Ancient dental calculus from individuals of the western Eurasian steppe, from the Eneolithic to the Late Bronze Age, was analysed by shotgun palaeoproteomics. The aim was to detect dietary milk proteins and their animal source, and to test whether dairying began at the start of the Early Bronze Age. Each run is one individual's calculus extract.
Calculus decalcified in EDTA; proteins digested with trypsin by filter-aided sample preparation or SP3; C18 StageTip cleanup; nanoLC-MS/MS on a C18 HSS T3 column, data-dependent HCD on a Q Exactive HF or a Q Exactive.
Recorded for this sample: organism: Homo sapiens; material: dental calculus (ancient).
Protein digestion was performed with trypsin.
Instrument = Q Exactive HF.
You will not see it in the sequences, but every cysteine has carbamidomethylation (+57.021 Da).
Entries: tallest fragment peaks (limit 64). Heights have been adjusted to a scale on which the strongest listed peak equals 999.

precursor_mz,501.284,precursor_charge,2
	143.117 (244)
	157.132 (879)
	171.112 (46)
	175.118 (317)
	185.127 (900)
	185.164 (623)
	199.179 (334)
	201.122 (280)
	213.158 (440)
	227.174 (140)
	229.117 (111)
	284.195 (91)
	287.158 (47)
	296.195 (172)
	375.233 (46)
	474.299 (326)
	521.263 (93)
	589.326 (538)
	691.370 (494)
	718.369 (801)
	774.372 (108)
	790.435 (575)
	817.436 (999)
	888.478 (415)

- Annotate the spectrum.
  143.117 internal AV-28
157.132 a2
171.112 internal AV
175.118 y1
185.127 b2
201.122 internal VT
229.117 internal VE
284.195 b3
375.233 y3
474.299 y4
589.326 y5
718.369 y6
817.436 y7
888.478 y8

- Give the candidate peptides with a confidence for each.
  LAVEDVTVR
P(correct): 0.99

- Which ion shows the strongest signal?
  The m/z 817.436 peak is y7, meaning the last 7 residues (VEDVTVR), charge 1+.